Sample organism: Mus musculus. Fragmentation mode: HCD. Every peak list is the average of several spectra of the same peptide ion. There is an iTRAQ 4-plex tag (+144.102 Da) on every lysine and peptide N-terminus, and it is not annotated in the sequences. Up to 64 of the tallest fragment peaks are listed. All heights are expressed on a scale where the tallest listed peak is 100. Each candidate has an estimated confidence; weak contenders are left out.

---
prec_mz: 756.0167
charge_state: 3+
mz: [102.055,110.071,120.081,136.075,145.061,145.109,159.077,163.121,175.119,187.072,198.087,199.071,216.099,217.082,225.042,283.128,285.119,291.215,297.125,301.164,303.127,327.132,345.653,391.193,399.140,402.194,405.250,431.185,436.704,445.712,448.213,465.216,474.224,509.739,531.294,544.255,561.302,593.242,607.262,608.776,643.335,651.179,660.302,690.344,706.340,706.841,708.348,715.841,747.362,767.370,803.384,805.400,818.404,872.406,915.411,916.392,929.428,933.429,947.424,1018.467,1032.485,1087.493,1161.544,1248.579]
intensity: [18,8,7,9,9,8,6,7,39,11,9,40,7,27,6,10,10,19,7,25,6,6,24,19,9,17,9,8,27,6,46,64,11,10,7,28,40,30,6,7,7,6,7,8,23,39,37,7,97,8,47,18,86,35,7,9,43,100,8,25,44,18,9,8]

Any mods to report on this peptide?
Yes, the peptide is modified: phosphorylation on S2.

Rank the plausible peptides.
#1 SS[Phospho]PPPLSGASEVDAGELGSER, 90%
#2 S[Phospho]SPPPLSGASEVDAGELGSER, 5%
Localization is not certain.

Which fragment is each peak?
102.06 (immonium E); 145.06 (internal-SG); 145.11 (intact tag); 159.08 (internal-AS); 175.12 (y1); 187.07 (internal-DA); 199.07 (internal-SE-H2O); 216.10 (y4-NH3(2+)); 217.08 (internal-SE); 301.16 (b2-H3PO4); 303.13 (internal-SGAS); 391.19 (y3); 399.14 (b2); 405.25 (internal-PPPL); 431.19 (y4-NH3); 448.21 (y4); 561.30 (y5); 593.24 (b4); 660.30 (y13(2+)); 690.34 (y6); 747.36 (y7); 803.38 (b6); 818.40 (y8); 872.41 (b7-H2O); 915.41 (y9-H2O); 916.39 (y9-NH3); 929.43 (b8-H2O); 933.43 (y9); 947.42 (b8); 1018.47 (b9); 1032.49 (y10); 1087.49 (b10-H2O); 1161.54 (y11); 1248.58 (y12)

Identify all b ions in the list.
b2, b4, b6, b8 and b9.

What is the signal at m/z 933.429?
Ion y9 is the peak at m/z 933.429: the last 9 residues (DAGELGSER), charge 1+.